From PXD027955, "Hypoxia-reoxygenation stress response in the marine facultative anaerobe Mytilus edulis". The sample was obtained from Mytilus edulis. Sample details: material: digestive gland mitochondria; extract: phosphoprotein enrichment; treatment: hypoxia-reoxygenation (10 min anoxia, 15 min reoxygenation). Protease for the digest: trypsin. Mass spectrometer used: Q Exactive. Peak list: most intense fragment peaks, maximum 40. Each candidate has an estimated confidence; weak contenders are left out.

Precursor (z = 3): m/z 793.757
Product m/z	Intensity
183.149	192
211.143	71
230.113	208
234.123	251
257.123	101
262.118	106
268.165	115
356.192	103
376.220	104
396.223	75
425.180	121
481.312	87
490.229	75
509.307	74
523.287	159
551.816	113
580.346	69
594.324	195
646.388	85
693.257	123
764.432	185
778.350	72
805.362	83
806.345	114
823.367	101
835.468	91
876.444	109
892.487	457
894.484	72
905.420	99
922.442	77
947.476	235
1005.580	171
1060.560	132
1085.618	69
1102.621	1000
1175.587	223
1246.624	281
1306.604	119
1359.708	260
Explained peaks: [(376.220, "y3 +TQK"), (523.287, "y4 +F"), (594.324, "y5 +A"), (764.432, "y7 +GI"), (835.468, "y8 +A"), (892.487, "y9 +G"), (1005.580, "y10 +L"), (1102.621, "y11 +P"), (551.816, "y11(2+)"), (262.118, "b2 +NF"), (425.180, "b3 +Y"), (823.367, "b8"), (922.442, "b9 +V"), (693.257, "b7-17"), (805.362, "b8-18"), (806.345, "b8-17"), (905.420, "b9-17"), (234.123, "a2"), (183.149, "internal PL-28"), (211.143, "internal PL"), (230.113, "internal TQ"), (257.123, "internal GAQ"), (268.165, "internal PLG"), (356.192, "internal VGAQ"), (396.223, "internal AQVP"), (509.307, "internal PLGAGI")]
Match: NFYGGNGIVGAQVPLGAGIAFTQK (99%)
Mods: none; Formula: C109H167N29O31; Cleavages seen: 12 of 23; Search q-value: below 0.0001; Protein: Pyruvate dehydrogenase E1 component subunit alpha (MEDL_43508, A0A8S3THU1); Residues: 154-177